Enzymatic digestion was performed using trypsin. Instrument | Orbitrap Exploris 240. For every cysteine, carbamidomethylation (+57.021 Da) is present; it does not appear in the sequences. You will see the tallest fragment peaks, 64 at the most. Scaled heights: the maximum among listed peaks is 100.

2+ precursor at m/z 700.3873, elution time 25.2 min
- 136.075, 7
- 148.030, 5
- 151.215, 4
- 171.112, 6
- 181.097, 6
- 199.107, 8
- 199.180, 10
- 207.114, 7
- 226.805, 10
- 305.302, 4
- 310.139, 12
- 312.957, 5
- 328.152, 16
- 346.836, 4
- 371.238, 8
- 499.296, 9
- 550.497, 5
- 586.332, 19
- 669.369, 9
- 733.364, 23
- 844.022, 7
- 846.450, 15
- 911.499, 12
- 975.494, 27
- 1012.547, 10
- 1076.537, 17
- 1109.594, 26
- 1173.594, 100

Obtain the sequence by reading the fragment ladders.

Precursor: m/z 700.3873; charge: 2+; neutral mass: 1398.760 Da.

y series read C-terminus first; origin at water plus a proton (19.018):
y? 371.238: +352.220 = a gap, not read here
y? 499.296: +128.058 = a gap that could be Q, or A + G
y? 586.332: +87.036 = S
y? 733.364: +147.032 = M(+15.99)
y? 846.450: +113.086 = L/I
y? 975.494: +129.044 = E
y? 1076.537: +101.043 = T
y? 1173.594: +97.057 = P
Step from the last y ion to MH+: 226.17 = perhaps L/I + L/I

The steps fix (226.17 Da)PTELM[+15.9949]S(128.058 Da)(352.220 Da), where a mass stands for residues that they leave open. Leu and Ile weigh the same, so both are written L.

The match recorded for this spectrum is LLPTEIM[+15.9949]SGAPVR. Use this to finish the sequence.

226.17: LL, 226.168 by calculation
128.058: GA, 128.059 by calculation
352.220: PVR, 352.222 by calculation
Peptide mass: 1398.754 Da (calculated).

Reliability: 99%
Peak identities: internal PT-CO = 171.11 | internal PT-H2O = 181.10 | internal PT = 199.11 | a2 = 199.18 | internal PTE-H2O = 310.14 | internal PTE = 328.15 | y3 = 371.24 | y5 = 499.30 | y6 = 586.33 | y7-CH4SO = 669.37 | y7 = 733.36 | y8 = 846.45 | y9-CH4SO = 911.50 | y9 = 975.49 | y10-CH4SO = 1012.55 | y10 = 1076.54 | y11-CH4SO = 1109.59 | y11 = 1173.59